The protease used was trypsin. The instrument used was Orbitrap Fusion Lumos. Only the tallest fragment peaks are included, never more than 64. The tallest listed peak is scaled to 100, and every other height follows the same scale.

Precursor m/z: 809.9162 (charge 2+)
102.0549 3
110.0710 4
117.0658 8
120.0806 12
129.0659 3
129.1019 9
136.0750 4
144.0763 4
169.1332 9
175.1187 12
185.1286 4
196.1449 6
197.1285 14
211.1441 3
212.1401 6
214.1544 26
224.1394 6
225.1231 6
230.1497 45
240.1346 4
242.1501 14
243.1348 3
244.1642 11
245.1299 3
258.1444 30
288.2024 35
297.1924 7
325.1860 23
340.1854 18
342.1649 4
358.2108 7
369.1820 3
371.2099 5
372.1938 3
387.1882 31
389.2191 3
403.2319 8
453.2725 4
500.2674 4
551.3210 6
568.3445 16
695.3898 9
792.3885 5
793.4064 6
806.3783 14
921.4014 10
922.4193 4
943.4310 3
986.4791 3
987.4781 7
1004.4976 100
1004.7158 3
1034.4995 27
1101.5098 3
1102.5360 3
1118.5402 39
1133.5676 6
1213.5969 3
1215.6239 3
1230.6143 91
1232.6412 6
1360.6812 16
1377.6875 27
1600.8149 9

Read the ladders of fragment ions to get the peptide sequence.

The uncharged mass of the precursor at m/z 809.9162 (2+) is 1617.818 Da.

y ions in order from the C-terminus, measured from water plus a proton (19.018):
y1 175.1187: +156.1009 = R
y2 288.2024: +113.0837 = L/I
y3 403.2319: +115.0295 = D
y? 806.3783: +403.1464 = residues left unassigned
y? 921.4014: +115.0231 = D
y? 1034.4995: +113.0981 = L/I
y? 1133.5676: +99.0681 = V
y? 1230.6143: +97.0467 = P
y? 1377.6875: +147.0732 = F
Gap from the last y ion to MH+: 241.14 = a gap, perhaps L/I + Q

b-ion ladder, read starting at the N-terminus, from a single proton (1.007):
b2 242.1501: +241.1428 = a gap, perhaps L/I + Q
b3 389.2191: +147.0690 = F

That gives [241.1428 Da]FPVLD[403.1464 Da]DLR; these steps do not settle the rest. L = Leu or Ile.

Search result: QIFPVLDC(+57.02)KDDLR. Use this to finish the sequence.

241.1428: QI, 241.143 by calculation
403.1464: C(+57.02)KD, 403.153 by calculation
The peptide's calculated mass is 1617.818 Da.

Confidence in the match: very strong
Fragment ions: 120.0806 is imm F | 175.1187 is y1 | 214.1544 is a2 | 224.1394 is b2-H2O | 225.1231 is b2-NH3 | 242.1501 is b2 | 288.2024 is y2 | 358.2108 is IFP internal | 371.2099 is b3-H2O | 372.1938 is b3-NH3 | 389.2191 is b3 | 403.2319 is y3 | 806.3783 is y6 | 921.4014 is y7 | 1034.4995 is y8 | 1133.5676 is y9 | 1213.5969 is y10-NH3 | 1230.6143 is y10 | 1360.6812 is y11-NH3 | 1377.6875 is y11